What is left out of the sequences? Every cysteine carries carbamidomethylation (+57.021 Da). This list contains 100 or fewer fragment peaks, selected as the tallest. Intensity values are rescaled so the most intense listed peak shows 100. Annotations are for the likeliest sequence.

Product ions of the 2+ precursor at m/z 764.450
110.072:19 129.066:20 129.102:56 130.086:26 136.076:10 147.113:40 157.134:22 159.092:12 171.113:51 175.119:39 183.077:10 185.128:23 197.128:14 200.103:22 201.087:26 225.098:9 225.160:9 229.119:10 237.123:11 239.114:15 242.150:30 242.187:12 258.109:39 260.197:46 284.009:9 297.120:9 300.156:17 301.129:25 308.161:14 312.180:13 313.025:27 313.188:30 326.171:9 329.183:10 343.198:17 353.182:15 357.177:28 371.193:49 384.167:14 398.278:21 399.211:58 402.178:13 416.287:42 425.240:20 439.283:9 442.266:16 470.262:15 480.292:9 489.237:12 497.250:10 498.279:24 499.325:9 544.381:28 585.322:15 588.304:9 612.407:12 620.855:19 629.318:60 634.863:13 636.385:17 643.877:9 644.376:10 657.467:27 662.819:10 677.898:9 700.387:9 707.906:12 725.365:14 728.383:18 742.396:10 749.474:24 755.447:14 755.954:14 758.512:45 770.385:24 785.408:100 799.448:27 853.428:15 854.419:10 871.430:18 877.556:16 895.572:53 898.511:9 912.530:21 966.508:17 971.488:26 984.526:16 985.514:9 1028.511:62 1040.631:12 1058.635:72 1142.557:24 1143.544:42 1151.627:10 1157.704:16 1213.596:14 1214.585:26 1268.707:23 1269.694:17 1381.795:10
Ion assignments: imm H = 110.07; y1-H2O = 129.10; y1-NH3 = 130.09; imm Y = 136.08; y1 = 147.11; b2 = 171.11; b3 = 242.15; y2-H2O = 242.19; int. GAE = 258.11; y2 = 260.20; int. AEV = 300.16; a4 = 343.20; b4-H2O = 353.18; int. GAEV = 357.18; b4 = 371.19; int. YHT-H2O = 384.17; y4-H2O = 398.28; int. YHT = 402.18; y4 = 416.29; y8-H2O++ = 439.28; a5 = 442.27; b5 = 470.26; int. HTLK = 480.29; y5 = 544.38; b11++ = 585.32; y11++ = 643.88; y11++ isotope = 644.38; y6 = 657.47; y13++ = 707.91; prec-H2O++ = 755.45; prec-H2O++ isotope = 755.95; y7 = 758.51; b7 = 770.39; b8-H2O = 853.43; b8 = 871.43; y8-H2O = 877.56; y8 = 895.57; b9-H2O = 966.51; y9-H2O = 1040.63; y9 = 1058.64; b11-H2O = 1151.63; y10 = 1157.70; b12 = 1268.71; b13 = 1381.80
Candidate: LGAEVYHTLKGVIK
Match probability: 99%
Not ruled out: none
PTMs: none
Theoretical neutral mass: 1526.8821 Da
Matched intensity: 48%
Source protein: Gamma-enolase (ENO2, P09104)
Protein positions: 184-197
Species: Homo sapiens
Neutral mass: 1526.885 Da

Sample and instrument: The sample originates from Homo sapiens. Cleaved with trypsin. Fragmentation | HCD.